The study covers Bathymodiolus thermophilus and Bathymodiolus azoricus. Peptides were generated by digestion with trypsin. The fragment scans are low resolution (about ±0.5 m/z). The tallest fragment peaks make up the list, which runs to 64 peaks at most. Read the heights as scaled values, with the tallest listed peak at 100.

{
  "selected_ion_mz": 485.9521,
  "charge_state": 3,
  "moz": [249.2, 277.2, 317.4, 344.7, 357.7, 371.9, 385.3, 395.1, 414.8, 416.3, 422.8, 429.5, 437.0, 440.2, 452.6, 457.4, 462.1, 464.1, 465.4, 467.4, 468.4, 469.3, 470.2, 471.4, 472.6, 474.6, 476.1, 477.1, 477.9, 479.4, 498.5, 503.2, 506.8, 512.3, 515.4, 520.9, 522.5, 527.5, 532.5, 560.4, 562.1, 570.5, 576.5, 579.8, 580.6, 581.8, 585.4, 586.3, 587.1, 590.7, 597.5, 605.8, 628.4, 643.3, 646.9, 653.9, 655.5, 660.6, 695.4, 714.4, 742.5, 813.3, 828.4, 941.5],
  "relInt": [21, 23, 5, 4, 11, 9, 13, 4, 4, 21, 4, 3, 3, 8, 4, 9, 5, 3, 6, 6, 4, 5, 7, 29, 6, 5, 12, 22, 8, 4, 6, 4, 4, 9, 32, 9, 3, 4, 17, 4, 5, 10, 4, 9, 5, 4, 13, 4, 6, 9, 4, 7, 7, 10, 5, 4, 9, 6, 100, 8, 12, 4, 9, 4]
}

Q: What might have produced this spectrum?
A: KVEDIENLVVAVK (99%)

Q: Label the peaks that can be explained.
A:
y3+: 317.4
b6++: 357.7
y7++: 371.9
b7++: 414.8
y4+: 416.3
b8++: 471.4
y5+: 515.4
b9++: 520.9
b10++: 570.5
b5+: 585.4
b5+ M+1: 586.3
y6+: 628.4
b12++ or y12-H2O++: 655.5
b6+: 714.4
y7+: 742.5
b7+: 828.4
b8+: 941.5

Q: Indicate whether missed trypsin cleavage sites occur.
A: Total missed: 1 (after K1).

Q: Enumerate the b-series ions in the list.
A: b5, b6, b7, b8, b9 and b10.

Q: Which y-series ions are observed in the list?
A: y3, y4, y5, y6 and y7.

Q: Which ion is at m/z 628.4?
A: What appears at m/z 628.4 is y6+, namely the last 6 residues (LVVAVK), charge 1+.